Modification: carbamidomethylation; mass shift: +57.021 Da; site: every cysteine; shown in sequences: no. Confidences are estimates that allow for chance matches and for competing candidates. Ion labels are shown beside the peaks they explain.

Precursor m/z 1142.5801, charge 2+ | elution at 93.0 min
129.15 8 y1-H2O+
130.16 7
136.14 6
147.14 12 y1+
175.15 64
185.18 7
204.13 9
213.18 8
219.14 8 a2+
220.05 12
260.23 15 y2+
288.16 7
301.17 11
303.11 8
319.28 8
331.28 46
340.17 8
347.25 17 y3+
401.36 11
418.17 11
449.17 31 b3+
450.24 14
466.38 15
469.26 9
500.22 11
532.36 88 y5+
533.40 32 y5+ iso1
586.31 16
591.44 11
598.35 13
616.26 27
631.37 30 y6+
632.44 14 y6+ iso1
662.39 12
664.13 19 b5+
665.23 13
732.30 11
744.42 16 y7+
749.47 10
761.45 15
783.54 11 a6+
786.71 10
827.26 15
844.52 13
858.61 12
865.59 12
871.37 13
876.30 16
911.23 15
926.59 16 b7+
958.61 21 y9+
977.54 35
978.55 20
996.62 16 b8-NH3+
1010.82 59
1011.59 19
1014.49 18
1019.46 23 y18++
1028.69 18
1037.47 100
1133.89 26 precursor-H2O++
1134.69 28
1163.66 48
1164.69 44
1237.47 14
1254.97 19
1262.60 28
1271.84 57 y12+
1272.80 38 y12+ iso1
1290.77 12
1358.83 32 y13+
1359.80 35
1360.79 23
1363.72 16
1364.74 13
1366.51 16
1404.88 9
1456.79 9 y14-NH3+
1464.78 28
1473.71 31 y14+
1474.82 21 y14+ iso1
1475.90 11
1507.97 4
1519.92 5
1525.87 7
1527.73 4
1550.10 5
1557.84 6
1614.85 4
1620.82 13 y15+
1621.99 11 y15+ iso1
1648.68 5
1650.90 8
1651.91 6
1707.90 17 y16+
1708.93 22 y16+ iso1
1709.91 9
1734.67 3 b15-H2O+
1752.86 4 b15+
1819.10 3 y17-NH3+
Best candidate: FVW[Oxidation]QSFDSPTDTLLVGQSLK
Posterior probability: 0.70
Measured neutral mass: 2283.146 Da

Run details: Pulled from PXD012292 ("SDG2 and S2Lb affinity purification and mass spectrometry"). This one is from Arabidopsis thaliana. Recorded for this sample: material: seedlings; time: 10 days old. The proteins had been digested by trypsin. Tandem mass spectra were obtained on Orbitrap Fusion. Fragment tolerance: 0.5 m/z.